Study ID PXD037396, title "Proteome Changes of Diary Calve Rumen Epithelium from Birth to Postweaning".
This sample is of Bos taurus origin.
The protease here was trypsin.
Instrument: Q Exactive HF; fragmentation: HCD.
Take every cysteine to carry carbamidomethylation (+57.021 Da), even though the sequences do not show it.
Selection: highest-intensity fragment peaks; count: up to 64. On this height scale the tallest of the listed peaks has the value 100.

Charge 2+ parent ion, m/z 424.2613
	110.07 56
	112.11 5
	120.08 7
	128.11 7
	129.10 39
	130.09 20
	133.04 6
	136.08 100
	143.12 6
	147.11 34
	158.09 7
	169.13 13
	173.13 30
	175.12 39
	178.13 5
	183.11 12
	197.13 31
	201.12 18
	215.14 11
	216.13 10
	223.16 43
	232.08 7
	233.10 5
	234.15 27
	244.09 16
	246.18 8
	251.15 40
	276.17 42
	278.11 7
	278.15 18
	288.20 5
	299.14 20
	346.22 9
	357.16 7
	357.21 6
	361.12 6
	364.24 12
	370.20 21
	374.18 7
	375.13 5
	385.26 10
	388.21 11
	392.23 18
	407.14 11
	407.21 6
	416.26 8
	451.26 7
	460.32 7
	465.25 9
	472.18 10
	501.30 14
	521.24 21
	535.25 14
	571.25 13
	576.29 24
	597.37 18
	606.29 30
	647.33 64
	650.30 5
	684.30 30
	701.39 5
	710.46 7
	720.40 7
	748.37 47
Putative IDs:
#1 HIHLLSK, confident, 99%
Modified residues: none | Theoretical neutral mass: 846.5076 Da | Matched intensity: 31% | Bond coverage: 6 of 6 | Precursor neutral mass: 846.508 Da | Residues the ladder does not order: none
Labelled peaks:
mz,ion
110.07,imm H
129.10,y(1)-H2O
130.09,y(1)-NH3
147.11,y(1)
216.13,y(2)-H2O
223.16,a(2)
234.15,y(2)
251.15,b(2)
364.24,int IHL
370.20,b(3)-H2O
388.21,b(3)
460.32,y(4)
501.30,b(4)
597.37,y(5)
710.46,y(6)